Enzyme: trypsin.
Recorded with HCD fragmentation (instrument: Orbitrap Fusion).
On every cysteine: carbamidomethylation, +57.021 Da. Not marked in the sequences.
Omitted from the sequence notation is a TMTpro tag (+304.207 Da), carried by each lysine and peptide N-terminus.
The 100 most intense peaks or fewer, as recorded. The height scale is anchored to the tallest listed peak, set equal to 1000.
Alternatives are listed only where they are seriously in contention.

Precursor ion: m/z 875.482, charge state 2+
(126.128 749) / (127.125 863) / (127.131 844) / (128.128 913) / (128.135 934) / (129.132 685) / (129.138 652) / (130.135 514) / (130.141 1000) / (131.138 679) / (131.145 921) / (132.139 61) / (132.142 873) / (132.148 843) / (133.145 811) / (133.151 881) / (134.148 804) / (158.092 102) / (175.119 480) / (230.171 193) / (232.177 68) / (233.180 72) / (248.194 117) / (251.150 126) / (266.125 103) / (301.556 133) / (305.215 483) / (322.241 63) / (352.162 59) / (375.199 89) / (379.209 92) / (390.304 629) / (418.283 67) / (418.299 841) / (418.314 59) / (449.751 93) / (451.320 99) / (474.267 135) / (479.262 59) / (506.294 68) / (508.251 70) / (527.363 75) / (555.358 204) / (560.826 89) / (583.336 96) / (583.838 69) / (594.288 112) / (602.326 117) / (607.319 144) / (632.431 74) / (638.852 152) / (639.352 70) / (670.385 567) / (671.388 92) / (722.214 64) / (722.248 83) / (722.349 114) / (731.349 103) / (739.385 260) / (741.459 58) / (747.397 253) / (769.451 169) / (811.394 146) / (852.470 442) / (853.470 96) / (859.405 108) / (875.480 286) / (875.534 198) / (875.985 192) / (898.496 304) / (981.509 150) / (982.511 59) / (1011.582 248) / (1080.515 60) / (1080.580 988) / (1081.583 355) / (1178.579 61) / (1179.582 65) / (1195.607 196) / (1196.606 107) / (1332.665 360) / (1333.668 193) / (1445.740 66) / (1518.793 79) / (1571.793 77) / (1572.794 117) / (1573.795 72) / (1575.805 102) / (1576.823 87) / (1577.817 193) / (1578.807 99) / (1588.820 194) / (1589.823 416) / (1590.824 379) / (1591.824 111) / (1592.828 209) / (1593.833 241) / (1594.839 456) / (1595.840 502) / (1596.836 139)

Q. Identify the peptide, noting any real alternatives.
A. LHDVELHQVAER
Reliability: 99%

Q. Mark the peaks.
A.
126.128 reporter ion
127.125 reporter ion
127.131 reporter ion
128.128 reporter ion
128.135 reporter ion
129.132 reporter ion
129.138 reporter ion
130.135 reporter ion
130.141 reporter ion
131.138 reporter ion
131.145 reporter ion
132.139 reporter ion
132.142 reporter ion
132.148 reporter ion
133.145 reporter ion
133.151 reporter ion
134.148 reporter ion
158.092 y1-NH3
175.119 y1
251.150 int LH
266.125 int HQ
305.215 cleaved tag
352.162 int HDV
375.199 y3
379.209 int LHQ
390.304 a1
418.299 b1
474.267 y4
479.262 int VELH
506.294 b6(2+)
508.251 int ELHQ
527.363 a2
555.358 b2
602.326 y5
638.852 b8(2+)
639.352 b8(2+)+i
670.385 b3
671.388 b3+i
739.385 y6
741.459 a4
769.451 b4
852.470 y7
853.470 y7+i
875.480 p(2+)
875.985 p(2+)+i
898.496 b5
981.509 y8
982.511 y8+i
1011.582 b6
1080.580 y9
1081.583 y9+i
1178.579 y10-NH3
1179.582 y10-NH3+i
1195.607 y10
1196.606 y10+i
1332.665 y11
1333.668 y11+i

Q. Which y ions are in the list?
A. y1, y3, y4, y5, y6, y7, y8, y9, y10 and y11.